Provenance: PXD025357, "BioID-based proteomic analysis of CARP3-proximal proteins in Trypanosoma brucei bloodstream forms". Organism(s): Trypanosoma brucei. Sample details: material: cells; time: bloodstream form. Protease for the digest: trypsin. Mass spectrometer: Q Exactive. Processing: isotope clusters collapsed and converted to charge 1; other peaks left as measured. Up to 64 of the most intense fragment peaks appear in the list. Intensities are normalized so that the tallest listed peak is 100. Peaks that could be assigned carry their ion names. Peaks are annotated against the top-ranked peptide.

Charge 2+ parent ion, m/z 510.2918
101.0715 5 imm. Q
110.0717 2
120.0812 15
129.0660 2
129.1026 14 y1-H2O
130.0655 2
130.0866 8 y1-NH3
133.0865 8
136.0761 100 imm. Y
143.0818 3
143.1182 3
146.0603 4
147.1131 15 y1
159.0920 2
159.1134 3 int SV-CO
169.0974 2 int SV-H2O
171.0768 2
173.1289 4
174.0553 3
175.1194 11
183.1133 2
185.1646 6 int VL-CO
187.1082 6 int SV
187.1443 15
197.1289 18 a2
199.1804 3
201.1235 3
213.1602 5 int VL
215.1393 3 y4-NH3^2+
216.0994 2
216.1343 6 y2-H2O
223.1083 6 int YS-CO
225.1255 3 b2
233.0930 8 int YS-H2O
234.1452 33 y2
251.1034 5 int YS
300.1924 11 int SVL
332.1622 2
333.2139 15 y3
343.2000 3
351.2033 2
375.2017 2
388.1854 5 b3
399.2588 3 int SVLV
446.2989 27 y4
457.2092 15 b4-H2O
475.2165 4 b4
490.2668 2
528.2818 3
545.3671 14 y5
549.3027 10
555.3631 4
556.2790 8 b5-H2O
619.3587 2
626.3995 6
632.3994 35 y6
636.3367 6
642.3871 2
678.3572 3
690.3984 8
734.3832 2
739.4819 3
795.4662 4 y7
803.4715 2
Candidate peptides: {"[Gln->pyro-Glu]-QLYSVLVSK": "99%"}
Modifications: cyclisation to pyroglutamate on the N-terminus; Chemical formula: C48H78N10O14; Error: -0.8 ppm; Share of listed intensity explained: 72%; Neutral mass: 1018.569 Da; Residues whose order the peaks leave open: Q1-L2